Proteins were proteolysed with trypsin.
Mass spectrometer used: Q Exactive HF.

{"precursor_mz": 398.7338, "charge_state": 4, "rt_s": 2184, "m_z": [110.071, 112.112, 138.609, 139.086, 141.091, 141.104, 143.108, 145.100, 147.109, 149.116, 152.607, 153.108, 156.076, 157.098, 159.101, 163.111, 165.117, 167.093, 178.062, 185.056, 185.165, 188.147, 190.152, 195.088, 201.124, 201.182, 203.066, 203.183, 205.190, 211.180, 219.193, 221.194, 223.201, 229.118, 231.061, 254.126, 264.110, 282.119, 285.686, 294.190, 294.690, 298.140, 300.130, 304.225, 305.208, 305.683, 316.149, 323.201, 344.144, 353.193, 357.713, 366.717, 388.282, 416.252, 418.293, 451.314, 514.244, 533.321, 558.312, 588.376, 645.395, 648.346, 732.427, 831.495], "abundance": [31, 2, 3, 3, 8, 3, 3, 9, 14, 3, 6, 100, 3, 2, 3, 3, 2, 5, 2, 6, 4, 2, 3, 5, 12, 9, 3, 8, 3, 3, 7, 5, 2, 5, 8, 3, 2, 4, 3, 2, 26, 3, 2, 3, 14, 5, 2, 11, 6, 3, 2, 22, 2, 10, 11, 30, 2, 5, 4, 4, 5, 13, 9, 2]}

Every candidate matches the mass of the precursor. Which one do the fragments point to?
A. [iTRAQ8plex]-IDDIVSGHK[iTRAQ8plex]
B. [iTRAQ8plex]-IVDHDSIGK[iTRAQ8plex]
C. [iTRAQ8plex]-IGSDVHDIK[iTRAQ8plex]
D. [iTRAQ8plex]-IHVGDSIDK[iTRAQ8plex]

The answer is A. The b and y ion matches total 12 for A, 2 for B, 2 for C and 2 for D.

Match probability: 99%
Peaks accounted for: 110.071 imm H, 264.110 int(SGH-H2O), 282.119 int(SGH), 294.690 y2++, 323.201 y3++, 344.144 int(DDI), 357.713 y4-H2O++, 366.717 y4++, 416.252 y5++, 418.293 b1, 451.314 y1, 533.321 b2, 588.376 y2, 645.395 y3, 648.346 b3, 732.427 y4, 831.495 y5